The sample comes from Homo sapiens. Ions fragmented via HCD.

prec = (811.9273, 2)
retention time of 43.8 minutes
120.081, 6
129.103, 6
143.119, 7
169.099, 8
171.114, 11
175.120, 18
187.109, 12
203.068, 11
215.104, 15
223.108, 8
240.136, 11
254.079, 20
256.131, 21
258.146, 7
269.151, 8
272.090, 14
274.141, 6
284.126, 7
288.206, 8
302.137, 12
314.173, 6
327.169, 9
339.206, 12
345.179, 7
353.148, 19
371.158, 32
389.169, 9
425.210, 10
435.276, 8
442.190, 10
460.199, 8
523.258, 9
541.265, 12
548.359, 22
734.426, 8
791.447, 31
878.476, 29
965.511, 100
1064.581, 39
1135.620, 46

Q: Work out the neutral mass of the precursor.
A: 1621.840 Da, which is the difference m/z − 1.00728 multiplied by 2.

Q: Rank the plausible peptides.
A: VDSSVAVSSGGELFLR (0.99)

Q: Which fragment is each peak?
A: 120.081 immonium F, 143.119 internal VA-CO, 171.114 internal VA, 175.120 y1, 187.109 a2, 203.068 internal DS, 215.104 b2, 240.136 internal SVA-H2O, 258.146 internal SVA, 274.141 a3, 284.126 b3-H2O, 288.206 y2, 302.137 b3, 345.179 internal SSVA, 371.158 b4-H2O, 389.169 b4, 435.276 y3, 541.265 b6-H2O, 548.359 y4, 734.426 y6, 791.447 y7, 878.476 y8, 965.511 y9, 1064.581 y10, 1135.620 y11

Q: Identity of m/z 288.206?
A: Peak m/z 288.206 -> y2: the last 2 residues (LR), charge 1+.

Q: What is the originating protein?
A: Translation initiation factor eIF2B subunit alpha (EIF2B1, Q14232), residues 59 to 74.

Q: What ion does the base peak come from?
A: The signal at m/z 965.511 corresponds to y9, namely the last 9 residues (SSGGELFLR), charge 1+.

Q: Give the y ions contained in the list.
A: y1, y2, y3, y4, y6, y7, y8, y9, y10 and y11.